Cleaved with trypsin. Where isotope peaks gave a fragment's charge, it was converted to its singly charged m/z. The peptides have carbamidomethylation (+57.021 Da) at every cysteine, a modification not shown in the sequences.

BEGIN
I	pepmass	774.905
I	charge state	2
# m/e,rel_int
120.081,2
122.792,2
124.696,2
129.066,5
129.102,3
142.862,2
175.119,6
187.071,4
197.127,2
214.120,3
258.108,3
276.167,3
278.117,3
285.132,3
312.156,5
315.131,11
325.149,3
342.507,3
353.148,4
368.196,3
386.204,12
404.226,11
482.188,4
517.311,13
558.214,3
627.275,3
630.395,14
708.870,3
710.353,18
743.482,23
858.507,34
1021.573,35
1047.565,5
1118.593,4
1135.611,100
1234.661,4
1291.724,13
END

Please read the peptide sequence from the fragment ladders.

Given a precursor m/z of 774.905 and a charge of 2+, the neutral mass equals 1547.795 Da.

y series | from C-terminus | start H2O + H+ (19.018):
y1 175.119: +156.101 = R
y2 276.167: +101.048 = T
y3 404.226: +128.059 = Q
y4 517.311: +113.085 = L/I
y5 630.395: +113.084 = L/I
y6 743.482: +113.087 = L/I
y7 858.507: +115.025 = D
y8 1021.573: +163.066 = Y
y9 1135.611: +114.038 = N
What remains between the final y ion and the whole peptide (MH+)? 413.19 = an unread stretch

Reading the b ions from the N-terminus, with a proton (1.007) as the start:
b ion 129.066: +128.059 = perhaps Q, or A + G (order unknown)
b ion 258.108: +129.042 = E
b ion 315.131: +57.023 = G

The complement of y 1135.611 lies 99.07 from b 315.131: V

Sequence with mass gaps: [gap 128.059]EGVNYDLLLQTR. Leu and Ile weigh the same, so both are written L.

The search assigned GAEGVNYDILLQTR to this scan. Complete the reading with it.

- GA: calculated 128.059, observed 128.059
Whole peptide: calculated 1547.794 Da, measured 1547.795.

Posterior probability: 0.99
Peak labels: 129.07 (b2); 175.12 (y1); 187.07 (internal-EG); 214.12 (internal-VN); 258.11 (b3); 276.17 (y2); 315.13 (b4); 404.23 (y3); 517.31 (y4); 630.40 (y5); 743.48 (y6); 858.51 (y7); 1021.57 (y8); 1118.59 (y9-NH3); 1135.61 (y9)